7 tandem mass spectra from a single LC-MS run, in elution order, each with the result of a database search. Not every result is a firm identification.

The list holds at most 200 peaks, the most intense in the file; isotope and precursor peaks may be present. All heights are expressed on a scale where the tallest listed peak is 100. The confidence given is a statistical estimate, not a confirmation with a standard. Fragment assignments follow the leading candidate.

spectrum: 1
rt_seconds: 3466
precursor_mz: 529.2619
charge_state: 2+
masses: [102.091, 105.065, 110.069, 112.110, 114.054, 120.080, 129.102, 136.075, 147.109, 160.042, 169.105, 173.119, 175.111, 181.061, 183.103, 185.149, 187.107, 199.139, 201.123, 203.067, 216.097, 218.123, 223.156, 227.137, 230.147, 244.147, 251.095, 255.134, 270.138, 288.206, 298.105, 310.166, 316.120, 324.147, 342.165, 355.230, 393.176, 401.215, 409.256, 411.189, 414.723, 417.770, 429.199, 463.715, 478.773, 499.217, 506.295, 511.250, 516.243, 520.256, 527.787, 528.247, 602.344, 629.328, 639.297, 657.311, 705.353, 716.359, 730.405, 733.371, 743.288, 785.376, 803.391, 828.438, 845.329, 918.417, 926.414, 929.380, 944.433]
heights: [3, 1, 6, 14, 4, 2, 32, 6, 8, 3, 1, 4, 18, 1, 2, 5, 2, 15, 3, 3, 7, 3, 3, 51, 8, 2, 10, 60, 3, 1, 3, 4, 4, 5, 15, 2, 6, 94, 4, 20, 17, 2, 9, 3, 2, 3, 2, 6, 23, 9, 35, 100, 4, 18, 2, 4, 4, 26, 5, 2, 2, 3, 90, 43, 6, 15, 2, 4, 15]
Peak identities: 401.215: y3, 516.243: y4, 629.328: y5, 716.359: y6, 803.391: y7, 918.417: y8, 255.134: b2, 342.165: b3, 429.199: b4, 657.311: b6, 499.217: y4-NH3, 785.376: y7-H2O, 411.189: b4-H2O, 639.297: b6-H2O, 227.137: a2, 520.256: p-H2O++, 201.123: internal SI, 203.067: internal DS
Assignment: [Delta:H(2)C(2)]-IDSSIDPER (75%)

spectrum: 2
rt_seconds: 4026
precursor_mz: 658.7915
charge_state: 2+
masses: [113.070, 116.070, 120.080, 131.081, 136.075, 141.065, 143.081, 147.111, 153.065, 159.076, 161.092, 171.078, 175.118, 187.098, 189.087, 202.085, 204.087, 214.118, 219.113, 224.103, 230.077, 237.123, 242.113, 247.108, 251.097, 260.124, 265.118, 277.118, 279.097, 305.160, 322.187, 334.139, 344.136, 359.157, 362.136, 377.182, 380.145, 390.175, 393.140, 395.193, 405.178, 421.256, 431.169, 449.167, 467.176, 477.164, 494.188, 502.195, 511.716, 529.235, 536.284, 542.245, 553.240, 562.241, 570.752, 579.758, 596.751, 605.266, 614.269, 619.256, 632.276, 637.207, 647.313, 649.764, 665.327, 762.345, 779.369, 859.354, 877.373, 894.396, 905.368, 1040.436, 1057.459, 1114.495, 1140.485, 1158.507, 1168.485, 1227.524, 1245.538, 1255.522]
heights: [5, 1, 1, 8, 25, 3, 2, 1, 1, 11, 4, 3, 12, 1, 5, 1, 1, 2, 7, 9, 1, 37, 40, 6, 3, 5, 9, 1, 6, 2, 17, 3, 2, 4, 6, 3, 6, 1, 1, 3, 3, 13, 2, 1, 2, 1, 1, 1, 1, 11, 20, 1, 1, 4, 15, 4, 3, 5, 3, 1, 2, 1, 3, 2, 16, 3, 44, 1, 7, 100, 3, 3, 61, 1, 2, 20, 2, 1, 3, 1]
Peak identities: 175.118: y1, 322.187: y2, 421.256: y3, 536.284: y4, 665.327: y5, 779.369: y6, 894.396: y7, 1057.459: y8, 529.235: y8++, 1158.507: y9, 579.758: y9++, 1245.538: y10, 159.076: b2, 260.124: b3, 305.160: y2-NH3, 647.313: y5-H2O, 762.345: y6-NH3, 877.373: y7-NH3, 1040.436: y8-NH3, 570.752: y9-H2O++, 1227.524: y10-H2O, 614.269: y10-H2O++, 141.065: b2-H2O, 242.113: b3-H2O, 405.178: b4-H2O, 131.081: a2, 161.092: internal ST-CO, 171.078: internal ST-H2O, 189.087: internal ST, 230.077: internal DN, 237.123: internal TY-CO, 247.108: internal TY-H2O, 265.118: internal TY, 279.097: internal YD, 362.136: internal TYD-H2O, 380.145: internal TYD, 393.140: internal YDN, 467.176: internal STYD, 494.188: internal TYDN, 120.080: imm(F), 136.075: imm(Y)
Assignment: ASTYDNEDVFR (99%)

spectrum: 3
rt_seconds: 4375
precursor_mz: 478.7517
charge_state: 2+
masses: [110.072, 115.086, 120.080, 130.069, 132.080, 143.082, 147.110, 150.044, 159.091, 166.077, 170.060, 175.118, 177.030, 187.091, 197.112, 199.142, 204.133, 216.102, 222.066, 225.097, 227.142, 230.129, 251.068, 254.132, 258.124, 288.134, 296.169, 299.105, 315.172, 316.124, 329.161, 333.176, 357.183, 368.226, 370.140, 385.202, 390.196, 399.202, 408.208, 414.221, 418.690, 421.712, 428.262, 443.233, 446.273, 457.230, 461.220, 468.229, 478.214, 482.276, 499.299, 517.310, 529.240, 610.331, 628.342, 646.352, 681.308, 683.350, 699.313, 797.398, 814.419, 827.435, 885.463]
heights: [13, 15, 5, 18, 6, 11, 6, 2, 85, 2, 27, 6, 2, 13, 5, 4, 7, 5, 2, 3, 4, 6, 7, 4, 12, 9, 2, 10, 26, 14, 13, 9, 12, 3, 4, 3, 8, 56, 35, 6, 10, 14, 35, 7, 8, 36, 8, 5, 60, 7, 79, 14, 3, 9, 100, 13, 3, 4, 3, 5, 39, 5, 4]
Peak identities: 175.118: y1, 315.172: y3, 428.262: y4, 499.299: y5, 628.342: y6, 814.419: y7, 885.463: y8, 443.233: y8++, 143.082: b2, 329.161: b3, 529.240: b5, 482.276: y5-NH3, 610.331: y6-H2O, 797.398: y7-NH3, 399.202: y7-NH3++, 115.086: a2, 230.129: internal AW-CO, 258.124: internal AW, 159.091: imm(W)
Assignment: AAWEALGT[Dehydrated]R (85%)

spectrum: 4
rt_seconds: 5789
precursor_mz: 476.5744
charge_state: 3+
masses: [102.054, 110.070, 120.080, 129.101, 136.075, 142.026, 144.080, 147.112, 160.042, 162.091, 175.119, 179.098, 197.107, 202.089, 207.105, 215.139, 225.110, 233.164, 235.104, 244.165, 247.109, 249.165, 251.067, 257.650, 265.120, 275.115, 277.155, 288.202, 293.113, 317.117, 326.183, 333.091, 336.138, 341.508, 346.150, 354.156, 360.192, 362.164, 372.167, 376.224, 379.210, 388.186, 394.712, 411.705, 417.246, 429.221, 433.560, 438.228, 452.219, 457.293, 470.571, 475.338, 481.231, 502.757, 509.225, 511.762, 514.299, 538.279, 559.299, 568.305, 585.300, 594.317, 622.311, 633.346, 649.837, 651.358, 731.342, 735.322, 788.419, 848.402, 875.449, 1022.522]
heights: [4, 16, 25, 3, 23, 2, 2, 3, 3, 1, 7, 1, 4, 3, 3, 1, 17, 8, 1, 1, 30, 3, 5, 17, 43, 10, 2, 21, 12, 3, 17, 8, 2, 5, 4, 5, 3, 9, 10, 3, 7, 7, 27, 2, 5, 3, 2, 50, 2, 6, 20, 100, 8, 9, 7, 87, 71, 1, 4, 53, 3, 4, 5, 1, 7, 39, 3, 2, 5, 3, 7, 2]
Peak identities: 175.119: y1, 288.202: y2, 417.246: y3, 514.299: y4, 257.650: y4++, 651.358: y5, 326.183: y5++, 788.419: y6, 394.712: y6++, 875.449: y7, 438.228: y7++, 1022.522: y8, 511.762: y8++, 341.508: y8+++, 568.305: y9++, 649.837: y10++, 433.560: y10+++, 293.113: b2, 633.346: y5-H2O, 429.221: y7-H2O++, 502.757: y8-H2O++, 559.299: y9-H2O++, 388.186: b3-H2O, 102.054: a1, 265.120: a2, 470.571: p-H2O+++, 277.155: internal YL, 354.156: internal FSH-H2O, 372.167: internal FSH, 509.225: internal FSHH, 110.070: imm(H), 120.080: imm(F), 136.075: imm(Y)
Assignment: EYLFSHHPELR (99%)

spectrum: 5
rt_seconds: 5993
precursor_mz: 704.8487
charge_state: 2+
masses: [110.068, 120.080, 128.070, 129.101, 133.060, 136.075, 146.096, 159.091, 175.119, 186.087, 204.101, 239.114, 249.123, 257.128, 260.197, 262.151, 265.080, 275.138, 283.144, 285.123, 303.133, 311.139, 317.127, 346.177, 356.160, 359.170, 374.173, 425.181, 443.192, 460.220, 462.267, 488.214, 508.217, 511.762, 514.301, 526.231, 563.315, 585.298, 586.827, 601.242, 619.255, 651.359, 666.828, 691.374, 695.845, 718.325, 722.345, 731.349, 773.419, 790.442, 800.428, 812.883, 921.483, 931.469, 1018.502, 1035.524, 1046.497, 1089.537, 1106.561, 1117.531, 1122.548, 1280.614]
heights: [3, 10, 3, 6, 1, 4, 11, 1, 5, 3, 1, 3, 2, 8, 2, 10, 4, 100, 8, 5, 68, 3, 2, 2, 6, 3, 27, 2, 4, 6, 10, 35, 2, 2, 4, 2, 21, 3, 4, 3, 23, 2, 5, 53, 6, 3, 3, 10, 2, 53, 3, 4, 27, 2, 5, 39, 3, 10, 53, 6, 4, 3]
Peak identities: 175.119: y1, 262.151: y2, 462.267: y4, 563.315: y5, 691.374: y6, 790.442: y7, 921.483: y8, 1035.524: y9, 1106.561: y10, 303.133: b2, 374.173: b3, 488.214: b4, 619.255: b5, 718.325: b6, 773.419: y7-NH3, 1018.502: y9-NH3, 1089.537: y10-NH3, 285.123: b2-H2O, 356.160: b3-H2O, 601.242: b5-H2O, 128.070: a1, 275.138: a2, 346.177: a3, 460.220: a4, 695.845: p-H2O++, 186.087: internal AN, 317.127: internal ANM, 120.080: imm(F)
Assignment: [Delta:H(2)C(2)]-EFANMVQTSISR (90%)

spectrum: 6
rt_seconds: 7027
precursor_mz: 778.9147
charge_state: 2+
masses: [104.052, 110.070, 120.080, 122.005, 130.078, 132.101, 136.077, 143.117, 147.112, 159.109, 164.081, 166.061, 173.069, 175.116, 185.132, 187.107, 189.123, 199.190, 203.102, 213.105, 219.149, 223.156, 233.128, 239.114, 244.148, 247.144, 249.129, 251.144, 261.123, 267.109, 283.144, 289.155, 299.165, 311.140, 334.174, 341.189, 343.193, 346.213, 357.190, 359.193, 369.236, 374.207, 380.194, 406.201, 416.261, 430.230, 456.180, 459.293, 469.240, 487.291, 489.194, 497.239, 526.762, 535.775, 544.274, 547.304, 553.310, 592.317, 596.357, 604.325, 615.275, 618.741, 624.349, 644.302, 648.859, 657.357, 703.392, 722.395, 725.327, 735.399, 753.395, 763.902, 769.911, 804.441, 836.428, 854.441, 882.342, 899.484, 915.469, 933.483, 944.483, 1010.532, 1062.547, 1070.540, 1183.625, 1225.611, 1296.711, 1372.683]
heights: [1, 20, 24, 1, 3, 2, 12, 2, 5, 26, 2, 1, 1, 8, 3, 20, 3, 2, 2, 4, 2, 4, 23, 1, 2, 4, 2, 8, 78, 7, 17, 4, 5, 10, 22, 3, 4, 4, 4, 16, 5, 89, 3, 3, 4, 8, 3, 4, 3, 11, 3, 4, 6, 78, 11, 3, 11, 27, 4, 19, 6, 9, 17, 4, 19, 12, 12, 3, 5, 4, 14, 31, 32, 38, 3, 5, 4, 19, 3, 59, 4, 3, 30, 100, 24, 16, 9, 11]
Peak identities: 175.116: y1, 416.261: y4, 547.304: y5, 604.325: y6, 703.392: y7, 804.441: y8, 933.483: y9, 1070.540: y10, 535.775: y10++, 1183.625: y11, 592.317: y11++, 1296.711: y12, 648.859: y12++, 722.395: y13++, 261.123: b2, 374.207: b3, 487.291: b4, 624.349: b5, 753.395: b6, 854.441: b7, 1010.532: b9, 915.469: y9-H2O, 836.428: b7-H2O, 233.128: a2, 346.213: a3, 596.357: a5, 769.911: p-H2O++, 239.114: internal HE-CO, 267.109: internal HE, 380.194: internal IHE, 104.052: imm(M), 110.070: imm(H), 120.080: imm(F)
Assignment: [Delta:H(2)C(2)]-SFLIHETVGMAGIR (80%)

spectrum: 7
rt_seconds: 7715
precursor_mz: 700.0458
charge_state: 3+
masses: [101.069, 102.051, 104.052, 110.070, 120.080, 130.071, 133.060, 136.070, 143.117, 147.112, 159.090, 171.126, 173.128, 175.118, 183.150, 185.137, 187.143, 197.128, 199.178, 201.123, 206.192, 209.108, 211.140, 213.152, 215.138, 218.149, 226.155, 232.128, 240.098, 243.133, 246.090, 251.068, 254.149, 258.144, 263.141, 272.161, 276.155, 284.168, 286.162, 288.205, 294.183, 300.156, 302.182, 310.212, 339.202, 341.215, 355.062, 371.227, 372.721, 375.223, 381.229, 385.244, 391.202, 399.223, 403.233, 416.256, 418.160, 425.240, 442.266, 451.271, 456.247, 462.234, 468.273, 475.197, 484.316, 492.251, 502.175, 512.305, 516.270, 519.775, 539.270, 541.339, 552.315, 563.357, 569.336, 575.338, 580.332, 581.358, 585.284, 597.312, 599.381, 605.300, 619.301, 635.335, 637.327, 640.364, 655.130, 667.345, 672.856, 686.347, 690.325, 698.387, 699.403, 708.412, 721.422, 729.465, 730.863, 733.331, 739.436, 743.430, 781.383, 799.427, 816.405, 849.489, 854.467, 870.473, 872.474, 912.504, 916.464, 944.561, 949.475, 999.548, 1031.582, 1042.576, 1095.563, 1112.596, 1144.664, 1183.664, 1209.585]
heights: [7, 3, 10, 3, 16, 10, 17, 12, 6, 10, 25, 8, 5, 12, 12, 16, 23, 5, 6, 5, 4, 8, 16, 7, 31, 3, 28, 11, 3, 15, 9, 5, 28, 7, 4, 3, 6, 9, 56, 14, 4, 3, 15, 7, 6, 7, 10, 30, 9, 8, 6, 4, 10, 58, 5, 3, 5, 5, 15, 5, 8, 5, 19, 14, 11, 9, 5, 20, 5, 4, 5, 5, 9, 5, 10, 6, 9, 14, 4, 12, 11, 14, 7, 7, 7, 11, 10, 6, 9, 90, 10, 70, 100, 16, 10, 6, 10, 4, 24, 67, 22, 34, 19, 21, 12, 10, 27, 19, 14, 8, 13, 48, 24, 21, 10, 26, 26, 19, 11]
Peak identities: 147.112: y1, 276.155: y2, 375.223: y3, 575.338: y5, 743.430: y7, 872.474: y8, 1042.576: y10, 339.202: b3, 640.364: b6, 739.436: b7, 870.473: b8, 258.144: y2-H2O, 854.467: y8-H2O, 721.422: b7-H2O, 101.069: a1, 104.052: imm(M)
Assignment: QPISTIVMNAGLEPASIVEK isolated at M+1 (95%); or QPISTIVMN[Deamidated]AGLEPASIVEK (5%)
Either deamidation, or the instrument picked a heavier isotope.

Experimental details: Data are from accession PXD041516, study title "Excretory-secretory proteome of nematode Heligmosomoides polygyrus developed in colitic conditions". Sample organism: Heligmosomoides polygyrus bakeri. The sample: material: excretory-secretory products; time: L4 stage (6 days post infection). Proteolysis was carried out with trypsin. The mass spectrometer was LTQ Orbitrap Elite.